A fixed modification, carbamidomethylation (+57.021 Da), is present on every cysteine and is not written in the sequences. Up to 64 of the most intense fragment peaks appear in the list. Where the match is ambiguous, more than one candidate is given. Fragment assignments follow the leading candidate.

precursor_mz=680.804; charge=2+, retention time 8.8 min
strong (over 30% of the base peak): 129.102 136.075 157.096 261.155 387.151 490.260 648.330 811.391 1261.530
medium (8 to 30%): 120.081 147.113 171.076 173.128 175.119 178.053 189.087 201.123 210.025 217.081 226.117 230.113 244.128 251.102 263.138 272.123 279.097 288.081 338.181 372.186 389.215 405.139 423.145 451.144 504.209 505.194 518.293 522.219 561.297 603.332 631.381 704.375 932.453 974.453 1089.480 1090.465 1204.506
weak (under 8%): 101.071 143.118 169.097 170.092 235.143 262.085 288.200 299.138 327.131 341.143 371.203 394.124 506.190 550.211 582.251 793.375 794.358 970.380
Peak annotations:
y7: 811.391
y6: 648.330
imm Y: 136.075
y4: 490.260
a2: 129.102
y2: 261.155
b4: 387.151
b2: 157.096
y11: 1261.530
y8: 974.453
y5: 561.297
int. GDD: 288.081
b3: 272.123
y3-NH3: 372.186
a5: 522.219
y1: 147.113
y9: 1089.480
y3: 389.215
int. GDDY: 451.144
int. YS: 251.102
y10: 1204.506
int. TQ: 230.113
int. DY: 279.097
a3: 244.128
y7-H2O: 793.375
b5: 550.211
y3-H2O: 371.203
int. YY: 327.131
imm Q: 101.071
int. YY-CO: 299.138
y7-NH3: 794.358
int. DDY: 394.124
Likeliest peptide: VGDDYYSATQNK (prob. 99%)
Elemental formula: C58H85N15O23
Explained intensity: 66%
Bond coverage: 11 of 11
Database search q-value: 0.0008
Precursor neutral mass: 1359.593 Da
Order not fixed by the main ion series: none

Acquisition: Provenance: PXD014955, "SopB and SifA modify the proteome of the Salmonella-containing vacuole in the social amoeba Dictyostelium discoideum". Organisms in this study: Dictyostelium discoideum and Salmonella enterica subsp. enterica serovar Typhimurium str. 14028S. Recorded for this sample: fraction: gel slice 5. Enzyme used for proteolysis: trypsin. Instrument used: Q Exactive. Fragmentation used: HCD.